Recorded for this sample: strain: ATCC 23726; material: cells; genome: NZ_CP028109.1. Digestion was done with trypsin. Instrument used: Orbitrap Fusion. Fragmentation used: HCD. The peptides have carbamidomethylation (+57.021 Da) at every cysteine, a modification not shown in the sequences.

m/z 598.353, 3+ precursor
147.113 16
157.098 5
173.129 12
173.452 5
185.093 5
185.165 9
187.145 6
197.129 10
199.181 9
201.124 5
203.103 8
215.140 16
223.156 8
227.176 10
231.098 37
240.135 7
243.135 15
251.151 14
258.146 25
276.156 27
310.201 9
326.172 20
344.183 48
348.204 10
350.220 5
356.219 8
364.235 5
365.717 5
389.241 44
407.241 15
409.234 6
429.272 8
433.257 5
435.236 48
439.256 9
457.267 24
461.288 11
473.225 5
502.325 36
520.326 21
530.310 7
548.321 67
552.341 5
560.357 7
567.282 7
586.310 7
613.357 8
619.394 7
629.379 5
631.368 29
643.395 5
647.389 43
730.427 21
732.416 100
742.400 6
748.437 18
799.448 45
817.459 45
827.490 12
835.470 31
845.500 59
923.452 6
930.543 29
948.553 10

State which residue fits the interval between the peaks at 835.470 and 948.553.
A gap of 113.083 fits leucine or isoleucine (L/I), residue mass 113.084.

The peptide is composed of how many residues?
It contains 16 residues.

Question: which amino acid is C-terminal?
The residue is lysine (K).

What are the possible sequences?
SPLHIVTSILTEILEK
Certainty: 99%

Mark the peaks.
147.113 y1, 157.098 a2, 173.129 int VT-CO, 185.093 b2, 187.145 int LT-CO, 197.129 int LT-H2O, 199.181 int IL-CO, 201.124 int VT, 203.103 int TE-CO, 215.140 int LT, 223.156 int LH-CO, 227.176 int IL, 231.098 int TE, 243.135 int EI, 251.151 int LH, 258.146 y2-H2O, 276.156 y2, 326.172 int LTE-H2O, 344.183 int LTE, 348.204 int PLH, 350.220 int HIV, 356.219 int EIL, 364.235 int LHI, 365.717 b7-H2O++, 389.241 y3, 407.241 a4, 409.234 b8-H2O++, 435.236 b4, 457.267 int ILTE, 461.288 int PLHI, 502.325 y4, 520.326 a5, 530.310 b5-H2O, 548.321 b5, 560.357 int PLHIV, 613.357 y5-H2O, 619.394 a6, 629.379 b6-H2O, 631.368 y5, 647.389 b6, 730.427 b7-H2O, 732.416 y6, 748.437 b7, 817.459 b8-H2O, 827.490 y7-H2O, 835.470 b8, 845.500 y7, 930.543 b9-H2O, 948.553 b9

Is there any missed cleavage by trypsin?
No, none.

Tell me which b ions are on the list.
b2, b4, b5, b6, b7, b8 and b9.